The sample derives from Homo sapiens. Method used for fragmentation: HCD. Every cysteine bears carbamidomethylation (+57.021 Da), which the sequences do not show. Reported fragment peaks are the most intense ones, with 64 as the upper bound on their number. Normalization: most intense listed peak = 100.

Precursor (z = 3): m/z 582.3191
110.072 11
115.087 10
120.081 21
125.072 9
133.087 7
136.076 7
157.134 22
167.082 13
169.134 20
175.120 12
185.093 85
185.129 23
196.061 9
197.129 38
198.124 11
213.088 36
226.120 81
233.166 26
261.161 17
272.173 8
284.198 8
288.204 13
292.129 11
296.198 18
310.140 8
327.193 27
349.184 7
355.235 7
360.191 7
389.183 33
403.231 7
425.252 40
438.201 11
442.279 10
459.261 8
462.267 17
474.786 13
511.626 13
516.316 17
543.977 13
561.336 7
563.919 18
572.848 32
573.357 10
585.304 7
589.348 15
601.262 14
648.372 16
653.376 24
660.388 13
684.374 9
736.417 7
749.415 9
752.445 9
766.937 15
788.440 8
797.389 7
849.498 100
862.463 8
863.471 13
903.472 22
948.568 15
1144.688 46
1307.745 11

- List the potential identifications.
  DPPQYPVVPVHLDRI - near certain

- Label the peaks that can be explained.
  Imm-H 110.072, Imm-Y 136.076, internal PV-28 169.134, a2 185.093, internal PV 197.129, internal PQ-28 198.124, b2 213.088, internal PQ 226.120, y2 288.204, b3-18 292.129, internal PVV 296.198, b3 310.140, y5^2 327.193, internal YPV 360.191, internal PQY 389.183, y3 403.231, y7^2 425.252, b4 438.201, internal YPVV 459.261, y8^2 474.786, y13^3 511.626, y4 516.316, y14^3 543.977, y10^2 572.848, internal PQYPV 585.304, b5 601.262, y5 653.376, internal PQYPVV 684.374, y6 752.445, y13^2 766.937, b7 797.389, y7 849.498, y8 948.568, y10 1144.688, y11 1307.745